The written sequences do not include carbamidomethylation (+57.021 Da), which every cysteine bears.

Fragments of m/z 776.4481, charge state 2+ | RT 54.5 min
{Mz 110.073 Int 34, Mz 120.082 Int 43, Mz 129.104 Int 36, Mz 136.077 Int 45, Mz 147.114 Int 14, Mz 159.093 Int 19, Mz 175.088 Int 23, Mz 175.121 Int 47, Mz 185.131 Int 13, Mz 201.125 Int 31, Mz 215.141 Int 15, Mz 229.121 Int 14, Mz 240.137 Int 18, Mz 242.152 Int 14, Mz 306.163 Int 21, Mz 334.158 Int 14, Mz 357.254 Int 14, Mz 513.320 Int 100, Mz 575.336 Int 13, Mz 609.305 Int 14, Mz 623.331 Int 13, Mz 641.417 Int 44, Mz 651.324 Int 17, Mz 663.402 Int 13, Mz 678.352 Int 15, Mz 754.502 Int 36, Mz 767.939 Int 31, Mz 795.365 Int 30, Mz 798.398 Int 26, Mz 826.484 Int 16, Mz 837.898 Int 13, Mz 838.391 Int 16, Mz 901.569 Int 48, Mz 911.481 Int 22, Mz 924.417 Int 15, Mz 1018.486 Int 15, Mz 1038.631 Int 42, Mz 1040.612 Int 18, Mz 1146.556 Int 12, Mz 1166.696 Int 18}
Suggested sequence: GSIQQHFLKPLQR
Confidence: very strong
PTMs: none; Elemental formula: C70H114N22O18; Calculated monoisotopic mass: 1550.8681 Da; Error: +8.7 ppm; Matched intensity: 60%; Cleavages seen: 7 of 12; From protein: Proto-oncogene vav (VAV1, P15498); Residues: 214-226; Measured neutral mass: 1550.882 Da
Ions assigned: 110.073 immonium H, 120.082 immonium F, 175.121 y1+, 201.125 internal-SI, 240.137 b3-H2O+, 242.152 internal-IQ, 513.320 y4+, 575.336 y9-NH3++, 623.331 a6+, 641.417 y5+, 651.324 b6+, 754.502 y6+, 767.939 parent-NH3++, 798.398 b7+, 901.569 y7+, 911.481 b8+, 1038.631 y8+, 1166.696 y9+

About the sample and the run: This one is from Homo sapiens. The technique used to fragment the peptides was HCD.